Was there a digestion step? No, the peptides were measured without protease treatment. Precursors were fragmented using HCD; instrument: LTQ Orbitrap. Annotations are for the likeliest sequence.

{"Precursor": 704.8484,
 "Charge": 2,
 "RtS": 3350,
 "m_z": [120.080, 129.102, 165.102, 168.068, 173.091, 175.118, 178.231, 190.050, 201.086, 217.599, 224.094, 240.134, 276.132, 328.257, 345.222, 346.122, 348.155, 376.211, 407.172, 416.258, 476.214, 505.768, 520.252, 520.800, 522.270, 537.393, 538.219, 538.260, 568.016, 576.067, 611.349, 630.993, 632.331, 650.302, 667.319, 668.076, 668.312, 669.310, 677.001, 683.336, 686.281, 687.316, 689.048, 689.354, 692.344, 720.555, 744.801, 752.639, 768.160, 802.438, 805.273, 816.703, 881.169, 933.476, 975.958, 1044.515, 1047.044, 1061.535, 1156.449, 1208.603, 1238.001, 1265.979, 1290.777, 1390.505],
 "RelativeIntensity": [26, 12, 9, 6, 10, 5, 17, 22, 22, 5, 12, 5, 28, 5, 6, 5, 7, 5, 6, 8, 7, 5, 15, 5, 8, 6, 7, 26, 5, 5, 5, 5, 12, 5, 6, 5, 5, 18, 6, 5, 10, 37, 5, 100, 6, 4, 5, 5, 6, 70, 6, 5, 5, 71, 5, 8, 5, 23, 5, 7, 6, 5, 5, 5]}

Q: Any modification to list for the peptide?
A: Negative.

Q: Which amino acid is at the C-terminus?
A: Arginine (R).

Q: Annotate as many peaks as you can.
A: Imm-F 120.080 | a2 173.091 | y1 175.118 | b2 201.086 | internal FQ 276.132 | y3 345.222 | b3 348.155 | internal FQM 407.172 | y4 416.258 | b4 476.214 | internal FQML 520.252 | y10-H2O++ 522.270 | y6 632.331 | y7 689.354 | y8 802.438 | y9 933.476 | y10-NH3 1044.515 | y10 1061.535 | y11 1208.603

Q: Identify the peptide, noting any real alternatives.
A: AEFQMLGSEAAVR
Match confidence: firm, 99%

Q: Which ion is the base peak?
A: The peak at m/z 689.354 comes from y7, that is, the last 7 residues (GSEAAVR), charge 1+.

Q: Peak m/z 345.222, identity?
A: The peak at m/z 345.222 comes from y3, that is, the last 3 residues (AVR), charge 1+.

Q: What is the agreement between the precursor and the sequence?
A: The theoretical m/z is 704.8481, which gives an error of +0.4 ppm.